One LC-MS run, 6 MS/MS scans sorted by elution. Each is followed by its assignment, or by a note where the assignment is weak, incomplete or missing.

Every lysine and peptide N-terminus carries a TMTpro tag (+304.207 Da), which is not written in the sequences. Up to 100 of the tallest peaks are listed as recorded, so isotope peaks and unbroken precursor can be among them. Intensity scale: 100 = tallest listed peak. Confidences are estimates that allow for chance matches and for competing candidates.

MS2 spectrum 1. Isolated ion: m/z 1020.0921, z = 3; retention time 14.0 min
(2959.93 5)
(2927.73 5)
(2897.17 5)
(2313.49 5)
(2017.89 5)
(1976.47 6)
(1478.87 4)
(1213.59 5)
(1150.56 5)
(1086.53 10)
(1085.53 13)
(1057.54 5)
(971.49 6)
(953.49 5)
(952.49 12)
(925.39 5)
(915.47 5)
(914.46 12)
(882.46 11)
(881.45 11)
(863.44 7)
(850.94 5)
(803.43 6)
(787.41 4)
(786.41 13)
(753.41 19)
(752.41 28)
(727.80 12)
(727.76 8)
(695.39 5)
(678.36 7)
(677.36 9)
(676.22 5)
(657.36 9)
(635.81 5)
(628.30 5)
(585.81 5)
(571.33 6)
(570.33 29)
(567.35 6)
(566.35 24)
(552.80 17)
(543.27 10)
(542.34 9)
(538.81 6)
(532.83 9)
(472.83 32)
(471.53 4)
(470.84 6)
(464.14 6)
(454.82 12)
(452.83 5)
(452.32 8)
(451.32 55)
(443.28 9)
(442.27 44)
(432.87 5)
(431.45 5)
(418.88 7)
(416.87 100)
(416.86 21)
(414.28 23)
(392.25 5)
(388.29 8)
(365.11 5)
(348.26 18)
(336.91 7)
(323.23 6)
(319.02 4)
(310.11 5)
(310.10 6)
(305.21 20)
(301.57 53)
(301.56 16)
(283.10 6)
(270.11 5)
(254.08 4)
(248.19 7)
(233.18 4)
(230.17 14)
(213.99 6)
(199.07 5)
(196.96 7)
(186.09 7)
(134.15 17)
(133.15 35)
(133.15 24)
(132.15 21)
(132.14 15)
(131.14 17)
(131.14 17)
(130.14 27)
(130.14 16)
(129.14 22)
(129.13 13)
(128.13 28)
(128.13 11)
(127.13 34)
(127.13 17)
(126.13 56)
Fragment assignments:
  451.32 y1 +K
  566.35 y2 +D
  695.39 y3 +E
  752.41 y4 +G
  881.45 y5 +E
  952.49 y6 +A
  442.27 b1 +H
  570.33 b2 +Q
  657.36 b3 +S
  786.41 b4 +E
  914.46 b5 +Q
  971.49 b6 +G
  1085.53 b7 +N
  543.27 b7^2
  1213.59 b8 +Q
  635.81 b9^2 +G
  863.44 y5-18
  1150.56 y8-98
  414.28 a1
  542.34 a2
  1057.54 a7
  305.21 whole tag
  126.13 reporter ion
  127.13 reporter ion
  127.13 reporter ion
  128.13 reporter ion
  128.13 reporter ion
  129.13 reporter ion
  129.14 reporter ion
  130.14 reporter ion
  130.14 reporter ion
  131.14 reporter ion
  131.14 reporter ion
  132.14 reporter ion
  132.15 reporter ion
  133.15 reporter ion
  133.15 reporter ion
  134.15 reporter ion
  443.28 b1 isotope
  452.32 y1 isotope
  567.35 y2 isotope
  571.33 b2 isotope
  753.41 y4 isotope
  787.41 b4 isotope
  882.46 y5 isotope
  915.47 b5 isotope
  953.49 y6 isotope
  1086.53 b7 isotope
Interpretation: HQSEQGNQGQES[+79.9663]DS[+79.9663]EAEGEDK isolated at M+1
Probability correct: 95%
Bonds covered: 15 of 20 | Protein match: SPARC-like protein 1 (Sparcl1, P70663) | Protein positions: 259-279

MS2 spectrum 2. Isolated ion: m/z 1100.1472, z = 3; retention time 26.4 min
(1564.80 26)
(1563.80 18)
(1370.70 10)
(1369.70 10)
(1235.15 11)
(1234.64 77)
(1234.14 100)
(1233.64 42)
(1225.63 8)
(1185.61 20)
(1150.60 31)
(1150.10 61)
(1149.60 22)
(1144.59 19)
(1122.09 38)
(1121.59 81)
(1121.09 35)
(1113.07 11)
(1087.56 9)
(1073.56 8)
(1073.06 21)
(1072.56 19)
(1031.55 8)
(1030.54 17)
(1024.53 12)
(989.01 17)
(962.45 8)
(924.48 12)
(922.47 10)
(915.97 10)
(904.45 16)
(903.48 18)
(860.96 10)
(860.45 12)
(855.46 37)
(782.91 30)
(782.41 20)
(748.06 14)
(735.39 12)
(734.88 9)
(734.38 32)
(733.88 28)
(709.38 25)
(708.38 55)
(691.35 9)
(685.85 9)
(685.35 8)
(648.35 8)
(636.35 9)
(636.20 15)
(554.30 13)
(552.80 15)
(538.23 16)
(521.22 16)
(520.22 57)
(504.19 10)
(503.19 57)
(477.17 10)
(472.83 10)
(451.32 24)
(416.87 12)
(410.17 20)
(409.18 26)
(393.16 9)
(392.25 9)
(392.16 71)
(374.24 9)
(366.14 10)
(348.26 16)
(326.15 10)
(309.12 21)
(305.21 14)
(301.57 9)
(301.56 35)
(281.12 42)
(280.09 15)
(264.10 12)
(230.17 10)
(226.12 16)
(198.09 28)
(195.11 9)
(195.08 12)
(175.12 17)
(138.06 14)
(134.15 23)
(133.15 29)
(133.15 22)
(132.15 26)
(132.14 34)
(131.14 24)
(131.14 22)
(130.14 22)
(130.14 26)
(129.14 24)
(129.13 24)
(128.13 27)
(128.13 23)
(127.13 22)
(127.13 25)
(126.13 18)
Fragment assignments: none made
Interpretation: no peptide assigned

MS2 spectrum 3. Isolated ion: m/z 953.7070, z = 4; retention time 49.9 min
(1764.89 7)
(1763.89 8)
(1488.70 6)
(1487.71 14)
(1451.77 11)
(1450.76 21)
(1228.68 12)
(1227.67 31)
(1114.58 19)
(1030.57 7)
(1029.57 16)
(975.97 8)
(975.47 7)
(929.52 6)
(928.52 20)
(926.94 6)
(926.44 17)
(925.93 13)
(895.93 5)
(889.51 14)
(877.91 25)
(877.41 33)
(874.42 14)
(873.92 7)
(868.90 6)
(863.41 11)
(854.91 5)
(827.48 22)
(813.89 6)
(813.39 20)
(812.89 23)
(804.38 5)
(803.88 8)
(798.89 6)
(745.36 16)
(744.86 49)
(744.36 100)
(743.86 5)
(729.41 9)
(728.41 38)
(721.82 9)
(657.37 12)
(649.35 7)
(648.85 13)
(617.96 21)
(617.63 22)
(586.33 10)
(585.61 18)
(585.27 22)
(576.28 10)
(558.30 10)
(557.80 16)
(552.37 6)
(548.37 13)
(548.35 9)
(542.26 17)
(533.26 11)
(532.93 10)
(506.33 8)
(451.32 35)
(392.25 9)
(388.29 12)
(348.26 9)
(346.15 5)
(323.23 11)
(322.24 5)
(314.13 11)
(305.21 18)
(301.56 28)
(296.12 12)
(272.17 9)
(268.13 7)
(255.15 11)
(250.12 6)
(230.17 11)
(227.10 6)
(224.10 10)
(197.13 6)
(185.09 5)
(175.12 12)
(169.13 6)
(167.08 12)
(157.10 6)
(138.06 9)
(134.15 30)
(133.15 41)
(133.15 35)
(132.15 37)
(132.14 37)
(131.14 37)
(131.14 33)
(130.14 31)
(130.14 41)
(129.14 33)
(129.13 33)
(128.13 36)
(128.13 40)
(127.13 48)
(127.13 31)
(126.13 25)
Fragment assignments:
  175.12 y1 +R
  272.17 y2 +P
  586.33 y6
  657.37 y7 +A
  728.41 y8 +A
  827.48 y9 +V
  928.52 y10 +T
  1029.57 y11 +T
  1227.67 y13 +PT
  392.25 b1 +S
  548.35 b2 +R
  1114.58 b7
  557.80 b7^2
  1487.71 b12
  744.36 b12^2
  812.89 b13^2 +H
  542.26 b13^3
  877.41 b14^2 +E
  585.27 b14^3
  925.93 b15^2 +P
  617.63 b15^3
  975.47 b16^2 +V
  255.15 y2-17
  648.85 y14-98^2
  1450.76 y16-98
  873.92 y18-18^2
  1763.89 y19-98
  803.88 b13-18^2
  157.10 int(PS-28)
  167.08 int(PS-18)
  169.13 int(PV-28)
  185.09 int(PS)
  197.13 int(PV)
  227.10 int(PE)
  296.12 int(PSE-18)
  314.13 int(PSE)
  305.21 whole tag
  126.13 reporter ion
  127.13 reporter ion
  127.13 reporter ion
  128.13 reporter ion
  128.13 reporter ion
  129.13 reporter ion
  129.14 reporter ion
  130.14 reporter ion
  130.14 reporter ion
  131.14 reporter ion
  131.14 reporter ion
  132.14 reporter ion
  132.15 reporter ion
  133.15 reporter ion
  133.15 reporter ion
  134.15 reporter ion
  558.30 b7^2 isotope
  585.61 b14^3 isotope
  617.96 b15^3 isotope
  649.35 y14-98^2 isotope
  729.41 y8 isotope
  744.86 b12^2 isotope
  745.36 b12^2 2nd isotope
  804.38 b13-18^2 isotope
  813.39 b13^2 isotope
  813.89 b13^2 2nd isotope
  874.42 y18-18^2 isotope
  877.91 b14^2 isotope
  926.44 b15^2 isotope
  926.94 b15^2 2nd isotope
  929.52 y10 isotope
  975.97 b16^2 isotope
  1030.57 y11 isotope
  1228.68 y13 isotope
  1451.77 y16-98 isotope
  1488.70 b12 isotope
  1764.89 y19-98 isotope
Interpretation: SRPPEQDGSGGDHEPVPSEPGS[+79.9663]PTTTVAATAAAPR isolated at M+1
Probability correct: 99%
Bonds covered: 17 of 34 | Protein match: Family with sequence similarity 8, member A1 (Fam8a1, Q3URQ4) | Protein positions: 10-44

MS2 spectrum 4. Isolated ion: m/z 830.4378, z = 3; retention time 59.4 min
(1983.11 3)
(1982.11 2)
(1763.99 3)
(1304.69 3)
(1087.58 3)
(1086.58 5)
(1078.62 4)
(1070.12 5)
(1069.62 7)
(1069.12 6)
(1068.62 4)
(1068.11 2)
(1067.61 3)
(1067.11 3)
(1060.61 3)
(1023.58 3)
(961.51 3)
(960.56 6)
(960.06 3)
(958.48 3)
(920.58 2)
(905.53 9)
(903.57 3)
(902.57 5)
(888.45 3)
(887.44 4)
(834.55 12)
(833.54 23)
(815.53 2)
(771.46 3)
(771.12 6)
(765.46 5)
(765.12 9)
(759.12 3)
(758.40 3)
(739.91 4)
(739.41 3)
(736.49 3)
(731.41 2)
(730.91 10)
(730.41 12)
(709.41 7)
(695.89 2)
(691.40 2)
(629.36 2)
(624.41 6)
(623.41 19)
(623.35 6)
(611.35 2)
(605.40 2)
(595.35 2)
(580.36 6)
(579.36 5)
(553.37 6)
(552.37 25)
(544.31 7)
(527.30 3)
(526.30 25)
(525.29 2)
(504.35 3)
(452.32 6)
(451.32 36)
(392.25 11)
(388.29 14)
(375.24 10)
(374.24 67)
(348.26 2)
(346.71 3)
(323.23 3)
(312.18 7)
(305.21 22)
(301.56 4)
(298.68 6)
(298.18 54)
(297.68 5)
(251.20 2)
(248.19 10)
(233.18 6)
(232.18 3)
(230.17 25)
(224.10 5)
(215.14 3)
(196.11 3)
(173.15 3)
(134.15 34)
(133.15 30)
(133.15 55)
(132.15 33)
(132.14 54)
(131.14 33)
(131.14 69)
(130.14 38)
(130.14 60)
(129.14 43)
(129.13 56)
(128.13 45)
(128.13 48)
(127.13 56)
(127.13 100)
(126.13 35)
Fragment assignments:
  451.32 y1 +K
  552.37 y2 +T
  623.41 y3 +A
  736.49 y4 +L
  833.54 y5 +P
  605.40 y3-18
  815.53 y5-18
  902.57 y6-98
  960.06 y13-98^2
  629.36 b4-98
  758.40 b5-98
  887.44 b6-98
  958.48 b7-98
  695.89 b8-98^2
  305.21 whole tag
  126.13 reporter ion
  127.13 reporter ion
  127.13 reporter ion
  128.13 reporter ion
  128.13 reporter ion
  129.13 reporter ion
  129.14 reporter ion
  130.14 reporter ion
  130.14 reporter ion
  131.14 reporter ion
  131.14 reporter ion
  132.14 reporter ion
  132.15 reporter ion
  133.15 reporter ion
  133.15 reporter ion
  134.15 reporter ion
  452.32 y1 isotope
  553.37 y2 isotope
  624.41 y3 isotope
  834.55 y5 isotope
  888.45 b6-98 isotope
  903.57 y6-98 isotope
  960.56 y13-98^2 isotope
Interpretation: S[+79.9663]PGTEEAKS[+79.9663]PLATK isolated at M+1
Probability correct: 90%
Could also be: SPGT[+79.9663]EEAKS[+79.9663]PLATK isolated at M+1 5%
Bonds covered: 5 of 13 | Protein match: [F-actin]-monooxygenase MICAL3 (Mical3, Q8CJ19) | Protein positions: 1171-1184

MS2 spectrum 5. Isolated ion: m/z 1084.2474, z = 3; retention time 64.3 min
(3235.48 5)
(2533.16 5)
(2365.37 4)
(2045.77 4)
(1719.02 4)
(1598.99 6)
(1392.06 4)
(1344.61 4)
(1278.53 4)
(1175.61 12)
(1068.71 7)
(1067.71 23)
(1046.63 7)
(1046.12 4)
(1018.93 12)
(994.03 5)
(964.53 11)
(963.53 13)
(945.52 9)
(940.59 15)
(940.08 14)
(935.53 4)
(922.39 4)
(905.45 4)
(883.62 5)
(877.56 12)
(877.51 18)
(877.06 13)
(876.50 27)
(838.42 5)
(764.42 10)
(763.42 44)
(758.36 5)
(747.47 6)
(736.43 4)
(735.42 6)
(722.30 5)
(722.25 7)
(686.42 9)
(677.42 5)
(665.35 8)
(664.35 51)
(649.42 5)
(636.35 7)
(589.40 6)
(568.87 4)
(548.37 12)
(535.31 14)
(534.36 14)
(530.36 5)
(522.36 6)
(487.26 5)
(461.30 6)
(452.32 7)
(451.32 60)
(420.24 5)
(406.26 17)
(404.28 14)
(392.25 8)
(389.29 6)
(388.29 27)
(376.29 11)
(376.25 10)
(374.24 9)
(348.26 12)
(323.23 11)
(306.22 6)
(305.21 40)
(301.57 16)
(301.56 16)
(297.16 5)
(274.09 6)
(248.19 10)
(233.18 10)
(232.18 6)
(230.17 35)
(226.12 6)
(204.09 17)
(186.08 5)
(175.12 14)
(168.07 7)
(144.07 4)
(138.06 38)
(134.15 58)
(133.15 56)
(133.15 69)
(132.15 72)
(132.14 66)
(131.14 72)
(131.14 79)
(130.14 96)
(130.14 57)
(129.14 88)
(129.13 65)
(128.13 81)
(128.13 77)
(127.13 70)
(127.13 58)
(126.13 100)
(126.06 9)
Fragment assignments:
  451.32 y1 +K
  883.62 y2 +K
  1067.71 y4 +PS
  534.36 y4^2
  406.26 b1 +T
  535.31 b2 +E
  664.35 b3 +E
  763.42 b4 +V
  876.50 b5 +L
  963.53 b6 +S
  1175.61 b8 +PD
  568.87 y5-98^2
  877.06 y8-98^2
  945.52 b6-18
  636.35 a3
  735.42 a4
  935.53 a6
  305.21 whole tag
  126.13 reporter ion
  127.13 reporter ion
  127.13 reporter ion
  128.13 reporter ion
  128.13 reporter ion
  129.13 reporter ion
  129.14 reporter ion
  130.14 reporter ion
  130.14 reporter ion
  131.14 reporter ion
  131.14 reporter ion
  132.14 reporter ion
  132.15 reporter ion
  133.15 reporter ion
  133.15 reporter ion
  134.15 reporter ion
  306.22 whole tag isotope
  452.32 y1 isotope
  665.35 b3 isotope
  736.43 a4 isotope
  764.42 b4 isotope
  877.51 b5 isotope
  877.56 y8-98^2 isotope
  964.53 b6 isotope
  1068.71 y4 isotope
Interpretation: TEEVLSPDGS[+79.9663]PSKS[+79.9663]PSKK isolated at M+1
Probability correct: 95%
Bonds covered: 10 of 17 | Protein match: Gamma-adducin (Add3, Q9QYB5) | Protein positions: 668-685

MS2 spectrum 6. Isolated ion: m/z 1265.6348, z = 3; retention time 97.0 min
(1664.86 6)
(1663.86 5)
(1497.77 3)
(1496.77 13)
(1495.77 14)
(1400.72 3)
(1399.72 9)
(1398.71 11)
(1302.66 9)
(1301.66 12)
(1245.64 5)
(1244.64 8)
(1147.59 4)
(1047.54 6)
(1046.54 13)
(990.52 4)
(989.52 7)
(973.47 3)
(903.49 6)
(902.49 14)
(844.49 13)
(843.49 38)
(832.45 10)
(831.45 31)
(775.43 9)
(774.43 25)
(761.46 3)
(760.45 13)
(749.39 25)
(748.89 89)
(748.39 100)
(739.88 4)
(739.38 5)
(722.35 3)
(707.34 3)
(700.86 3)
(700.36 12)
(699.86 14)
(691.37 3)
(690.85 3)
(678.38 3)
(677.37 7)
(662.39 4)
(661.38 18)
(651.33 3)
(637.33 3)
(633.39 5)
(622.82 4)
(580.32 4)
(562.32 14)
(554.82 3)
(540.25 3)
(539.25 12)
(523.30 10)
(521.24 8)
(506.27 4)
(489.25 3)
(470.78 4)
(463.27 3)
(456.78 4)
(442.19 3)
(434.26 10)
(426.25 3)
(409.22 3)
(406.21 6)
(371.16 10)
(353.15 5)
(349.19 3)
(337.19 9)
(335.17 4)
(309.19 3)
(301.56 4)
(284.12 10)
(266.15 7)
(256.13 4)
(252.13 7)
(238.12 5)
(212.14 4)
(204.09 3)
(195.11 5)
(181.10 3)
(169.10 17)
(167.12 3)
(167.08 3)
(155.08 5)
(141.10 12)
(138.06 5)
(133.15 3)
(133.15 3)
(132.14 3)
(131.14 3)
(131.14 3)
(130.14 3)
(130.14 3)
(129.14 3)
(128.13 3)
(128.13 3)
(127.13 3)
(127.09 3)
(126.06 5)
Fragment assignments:
  426.25 y4
  523.30 y5 +P
  580.32 y6 +G
  677.37 y7 +P
  774.43 y8 +P
  831.45 y9 +G
  902.49 y10 +A
  989.52 y11 +S
  1046.54 y12 +G
  1147.59 y13 +T
  1244.64 y14 +P
  622.82 y14^2
  1301.66 y15 +G
  651.33 y15^2
  1398.71 y16 +P
  699.86 y16^2
  1495.77 y17 +P
  748.39 y17^2
  1663.86 y19 +PA
  434.26 b1 +E
  562.32 b2 +Q
  661.38 b3 +V
  760.45 b4 +V
  409.22 y4-17
  506.27 y5-17
  690.85 y16-18^2
  739.38 y17-18^2
  843.49 b5-98
  633.39 a3
  127.09 int(PG-28)
  141.10 int(PA-28)
  155.08 int(PG)
  167.12 int(PP-28)
  169.10 int(PA)
  195.11 int(PP)
  238.12 int(SPA-18)
  252.13 int(PPG)
  256.13 int(SPA)
  266.15 int(PPA)
  284.12 int(PAD)
  337.19 int(PPAA)
  349.19 int(PPGP)
  371.16 int(PADS)
  406.21 int(PGPPG)
  442.19 int(PAASD)
  539.25 int(PPAASD)
  127.13 reporter ion
  128.13 reporter ion
  128.13 reporter ion
  129.14 reporter ion
  130.14 reporter ion
  130.14 reporter ion
  131.14 reporter ion
  131.14 reporter ion
  132.14 reporter ion
  133.15 reporter ion
  133.15 reporter ion
  540.25 int(PPAASD) isotope
  662.39 b3 isotope
  678.38 y7 isotope
  700.36 y16^2 isotope
  700.86 y16^2 2nd isotope
  739.88 y17-18^2 isotope
  748.89 y17^2 isotope
  749.39 y17^2 2nd isotope
  761.46 b4 isotope
  775.43 y8 isotope
  832.45 y9 isotope
  844.49 b5-98 isotope
  903.49 y10 isotope
  990.52 y11 isotope
  1047.54 y12 isotope
  1245.64 y14 isotope
  1302.66 y15 isotope
  1399.72 y16 isotope
  1400.72 y16 2nd isotope
  1496.77 y17 isotope
  1497.77 y17 2nd isotope
  1664.86 y19 isotope
Interpretation: EQVVT[+79.9663]PPAASDIPADSPAPAPPGPTGSAGPPGPPGPR isolated at M+1
Probability correct: 99%
Bonds covered: 19 of 36 | Protein match: SH3-containing GRB2-like protein 3-interacting protein 1 (Sgip1, Q8VD37) | Protein positions: 331-367

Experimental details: Sample: Mus musculus. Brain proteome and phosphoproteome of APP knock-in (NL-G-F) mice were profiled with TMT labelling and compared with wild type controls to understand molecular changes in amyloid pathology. Sample conditions: material: brain. Digestion protease: trypsin. Instrument: Q Exactive HF, HCD.